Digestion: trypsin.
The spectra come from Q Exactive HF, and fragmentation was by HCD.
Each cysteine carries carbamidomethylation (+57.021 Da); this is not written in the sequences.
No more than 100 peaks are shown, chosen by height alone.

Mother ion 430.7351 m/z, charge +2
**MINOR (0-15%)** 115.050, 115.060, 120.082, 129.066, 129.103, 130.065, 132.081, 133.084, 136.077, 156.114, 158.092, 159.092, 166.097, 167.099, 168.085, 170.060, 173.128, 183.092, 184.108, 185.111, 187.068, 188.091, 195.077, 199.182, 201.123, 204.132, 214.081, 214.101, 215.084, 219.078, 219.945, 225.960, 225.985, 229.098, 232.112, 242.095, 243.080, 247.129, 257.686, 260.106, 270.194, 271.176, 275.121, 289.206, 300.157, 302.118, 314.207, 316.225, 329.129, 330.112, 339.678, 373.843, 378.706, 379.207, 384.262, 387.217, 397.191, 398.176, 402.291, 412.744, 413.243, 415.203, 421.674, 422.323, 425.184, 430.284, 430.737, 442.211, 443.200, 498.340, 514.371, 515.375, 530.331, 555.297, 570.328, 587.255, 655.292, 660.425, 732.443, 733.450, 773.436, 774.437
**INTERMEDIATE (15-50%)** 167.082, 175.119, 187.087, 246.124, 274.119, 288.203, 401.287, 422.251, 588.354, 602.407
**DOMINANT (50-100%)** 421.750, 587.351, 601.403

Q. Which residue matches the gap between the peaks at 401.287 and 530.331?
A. Gap 129.044: glutamate (E), residue mass 129.043.

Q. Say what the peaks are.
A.
  158.092 y1-NH3
  159.092 Imm-W
  175.119 y1
  246.124 a2
  247.129 a2+i
  270.194 y2-H2O
  271.176 y2-NH3
  274.119 b2
  275.121 b2+i
  288.203 y2
  289.206 y2+i
  300.157 internal GEL
  378.706 y6-NH3^2
  379.207 y6-NH3^2+i
  384.262 y3-NH3
  387.217 y6^2
  401.287 y3
  402.291 y3+i
  430.737 prec^2
  530.331 y4
  570.328 y5-NH3
  587.351 y5
  588.354 y5+i
  773.436 y6
  774.437 y6+i

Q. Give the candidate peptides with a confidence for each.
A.
1. SWGELLR - 99%

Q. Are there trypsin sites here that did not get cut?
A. No.

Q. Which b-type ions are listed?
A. b2.

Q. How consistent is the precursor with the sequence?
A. m/z calculated: 430.7349. Resulting error: +0.5 ppm.